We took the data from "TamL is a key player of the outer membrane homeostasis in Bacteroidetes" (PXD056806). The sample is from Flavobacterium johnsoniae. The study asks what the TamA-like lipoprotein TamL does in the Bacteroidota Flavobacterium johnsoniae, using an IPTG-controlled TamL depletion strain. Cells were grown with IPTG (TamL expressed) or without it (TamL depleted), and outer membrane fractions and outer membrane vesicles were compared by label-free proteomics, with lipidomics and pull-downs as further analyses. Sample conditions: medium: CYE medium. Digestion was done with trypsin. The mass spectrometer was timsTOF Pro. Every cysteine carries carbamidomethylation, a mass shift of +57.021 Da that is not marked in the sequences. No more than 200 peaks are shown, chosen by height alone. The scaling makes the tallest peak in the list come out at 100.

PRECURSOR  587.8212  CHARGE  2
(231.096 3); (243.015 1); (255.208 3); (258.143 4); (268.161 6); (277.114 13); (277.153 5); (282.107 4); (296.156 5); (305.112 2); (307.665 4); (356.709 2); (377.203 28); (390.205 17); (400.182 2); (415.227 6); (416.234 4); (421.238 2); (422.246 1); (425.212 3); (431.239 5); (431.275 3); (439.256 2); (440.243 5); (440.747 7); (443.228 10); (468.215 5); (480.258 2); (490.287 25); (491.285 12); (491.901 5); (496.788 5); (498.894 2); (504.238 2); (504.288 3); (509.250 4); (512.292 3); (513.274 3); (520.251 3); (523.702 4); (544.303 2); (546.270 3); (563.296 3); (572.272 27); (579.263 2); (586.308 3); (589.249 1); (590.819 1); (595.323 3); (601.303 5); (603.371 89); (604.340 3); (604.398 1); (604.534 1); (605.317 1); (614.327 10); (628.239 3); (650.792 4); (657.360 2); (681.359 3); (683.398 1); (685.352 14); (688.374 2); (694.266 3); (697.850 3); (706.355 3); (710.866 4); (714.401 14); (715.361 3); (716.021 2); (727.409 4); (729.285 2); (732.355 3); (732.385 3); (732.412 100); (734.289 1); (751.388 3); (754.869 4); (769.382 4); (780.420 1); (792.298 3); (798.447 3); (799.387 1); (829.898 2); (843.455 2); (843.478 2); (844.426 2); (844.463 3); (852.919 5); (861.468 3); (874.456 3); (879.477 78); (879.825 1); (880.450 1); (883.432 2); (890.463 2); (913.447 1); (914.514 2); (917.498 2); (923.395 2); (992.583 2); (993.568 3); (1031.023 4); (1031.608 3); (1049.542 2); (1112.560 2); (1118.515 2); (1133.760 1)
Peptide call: [Gln->pyro-Glu]-QAIFELITEK
Posterior probability: 50%
Not ruled out: [Gln->pyro-Glu]-QALFELITEK (50%)
Leucine and isoleucine cannot be told apart here.
Observed mass: 1173.628 Da
Labelled peaks for the first candidate:
231.096,int. TE
258.143,y2-H2O
268.161,a3
296.156,b3
377.203,y3
390.205,int. IFE
425.212,b4-H2O
431.239,y7-H2O 2+
440.243,y7 2+
443.228,b4
490.287,y4
496.788,y8 2+
572.272,b5
603.371,y5
657.360,a6
685.352,b6
714.401,y6-H2O
732.412,y6
780.420,b7-H2O
798.447,b7
861.468,y7-H2O
879.477,y7
992.583,y8
Looks chimeric with: YDDAQTIYKDLLSVLTAASHK (4+), giving y5 513.274, y6 614.327, b6 694.266, y7 727.409